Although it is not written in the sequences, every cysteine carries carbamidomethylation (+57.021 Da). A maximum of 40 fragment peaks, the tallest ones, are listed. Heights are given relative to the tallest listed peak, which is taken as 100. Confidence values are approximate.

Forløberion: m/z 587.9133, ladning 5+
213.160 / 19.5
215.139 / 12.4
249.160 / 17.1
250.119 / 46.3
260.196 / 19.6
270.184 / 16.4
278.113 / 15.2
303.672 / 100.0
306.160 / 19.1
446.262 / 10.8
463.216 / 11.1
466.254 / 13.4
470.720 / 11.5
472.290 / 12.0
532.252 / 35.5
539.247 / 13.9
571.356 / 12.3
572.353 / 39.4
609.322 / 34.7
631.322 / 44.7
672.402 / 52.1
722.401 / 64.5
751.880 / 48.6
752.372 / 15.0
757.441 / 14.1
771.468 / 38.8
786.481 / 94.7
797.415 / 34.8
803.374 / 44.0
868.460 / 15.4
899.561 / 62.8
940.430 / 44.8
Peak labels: y2 306.160, y4 532.252, y5 631.322, y7 803.374, y8 940.430, y8++ 470.720, y9++ 539.247, y14++ 751.880, y21+++ 797.415, b2 213.160, b3 270.184, int. PYRVQI 757.441
Proposed peptide: VLGLYPYRVQIMGGVVLHHGDVPEMR, probability 90%
Mods: none
Elemental formula: C133H211N37O34S2
Mass error: -2.0 ppm
Intensity explained: 34%
Bonds covered: 10 of 25
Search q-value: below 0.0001
Source protein: Protein translocase subunit SecA (secA, Q8DSF0)
Organism: Streptococcus mutans
Order not fixed by the main ion series: V1-L2, L4-Y5, P6-M12, G13-L17, G20-D21, P23-E24, M25-R26

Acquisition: Species: Streptococcus mutans serotype C. Recorded for this sample: material: cytoplasmic membrane; medium: Terleckyj defined medium; genotype: wild type. The proteins underwent trypsin digestion. Instrument of acquisition: Q Exactive HF.